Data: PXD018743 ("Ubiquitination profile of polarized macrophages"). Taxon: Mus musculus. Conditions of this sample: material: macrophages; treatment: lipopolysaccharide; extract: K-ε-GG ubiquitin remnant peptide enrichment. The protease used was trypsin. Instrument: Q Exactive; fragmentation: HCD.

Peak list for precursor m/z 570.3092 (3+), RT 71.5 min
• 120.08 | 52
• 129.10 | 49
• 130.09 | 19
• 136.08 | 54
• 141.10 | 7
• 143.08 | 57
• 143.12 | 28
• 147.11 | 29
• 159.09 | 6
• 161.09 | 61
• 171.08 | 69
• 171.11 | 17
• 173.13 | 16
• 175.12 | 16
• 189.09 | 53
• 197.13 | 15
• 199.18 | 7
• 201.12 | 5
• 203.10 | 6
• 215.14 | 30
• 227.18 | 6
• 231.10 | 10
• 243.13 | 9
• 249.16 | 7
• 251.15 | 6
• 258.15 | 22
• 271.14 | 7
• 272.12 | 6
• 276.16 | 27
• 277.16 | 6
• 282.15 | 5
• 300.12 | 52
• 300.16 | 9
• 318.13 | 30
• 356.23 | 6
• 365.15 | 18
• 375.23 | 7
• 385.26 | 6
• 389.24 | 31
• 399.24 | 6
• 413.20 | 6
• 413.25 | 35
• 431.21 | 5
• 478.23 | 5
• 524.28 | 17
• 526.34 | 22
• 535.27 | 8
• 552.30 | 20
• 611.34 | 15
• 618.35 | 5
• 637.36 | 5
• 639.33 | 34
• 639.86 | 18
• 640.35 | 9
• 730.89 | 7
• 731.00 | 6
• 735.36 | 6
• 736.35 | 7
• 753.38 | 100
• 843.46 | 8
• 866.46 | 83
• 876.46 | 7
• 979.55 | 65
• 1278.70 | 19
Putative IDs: {"STEIGK[+114.0429]LLNSYLEK": "very high"}
Modified residues: a diglycine remnant of ubiquitin on K6; Molecular formula: C75H125N19O26; Calculated mass: 1707.9043 Da; Precursor error: +0.9 ppm; Share of listed intensity explained: 80%; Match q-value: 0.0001; Taxon: Mus musculus; Precursor neutral mass: 1707.906 Da; Stretches of unproven order: S1-T2
Ion assignments:
• 120.08 | 52 [?]
• 129.10 | 49 [y1-H2O]
• 130.09 | 19 [y1-NH3]
• 136.08 | 54 [immonium Y]
• 141.10 | 7 [?]
• 143.08 | 57 [?]
• 143.12 | 28 [int. IG-CO]
• 147.11 | 29 [y1]
• 159.09 | 6 [?]
• 161.09 | 61 [a2]
• 171.08 | 69 [b2-H2O]
• 171.11 | 17 [int. IG]
• 173.13 | 16 [?]
• 175.12 | 16 [?]
• 189.09 | 53 [b2]
• 197.13 | 15 [?]
• 199.18 | 7 [int. LL-CO]
• 201.12 | 5 [?]
• 203.10 | 6 [int. TE-CO]
• 215.14 | 30 [int. EI-CO]
• 227.18 | 6 [int. LL]
• 231.10 | 10 [int. TE]
• 243.13 | 9 [int. EI]
• 249.16 | 7 [int. YL-CO]
• 251.15 | 6 [?]
• 258.15 | 22 [y2-H2O]
• 271.14 | 7 [?]
• 272.12 | 6 [?]
• 276.16 | 27 [y2]
• 277.16 | 6 [int. YL]
• 282.15 | 5 [?]
• 300.12 | 52 [b3-H2O]
• 300.16 | 9 [int. GK[+114.0429]]
• 318.13 | 30 [b3]
• 356.23 | 6 [int. K[+114.0429]L]
• 365.15 | 18 [int. NSY]
• 375.23 | 7 [?]
• 385.26 | 6 [?]
• 389.24 | 31 [y3]
• 399.24 | 6 [?]
• 413.20 | 6 [b4-H2O]
• 413.25 | 35 [int. IGK[+114.0429]]
• 431.21 | 5 [b4]
• 478.23 | 5 [int. LNSY]
• 524.28 | 17 [?]
• 526.34 | 22 [int. IGK[+114.0429]L]
• 535.27 | 8 [?]
• 552.30 | 20 [y4]
• 611.34 | 15 [y9²⁺]
• 618.35 | 5 [?]
• 637.36 | 5 [?]
• 639.33 | 34 [y5]
• 639.86 | 18 [y10²⁺]
• 640.35 | 9 [?]
• 730.89 | 7 [?]
• 731.00 | 6 [?]
• 735.36 | 6 [y6-H2O]
• 736.35 | 7 [y6-NH3]
• 753.38 | 100 [y6]
• 843.46 | 8 [b7]
• 866.46 | 83 [y7]
• 876.46 | 7 [?]
• 979.55 | 65 [y8]
• 1278.70 | 19 [y10]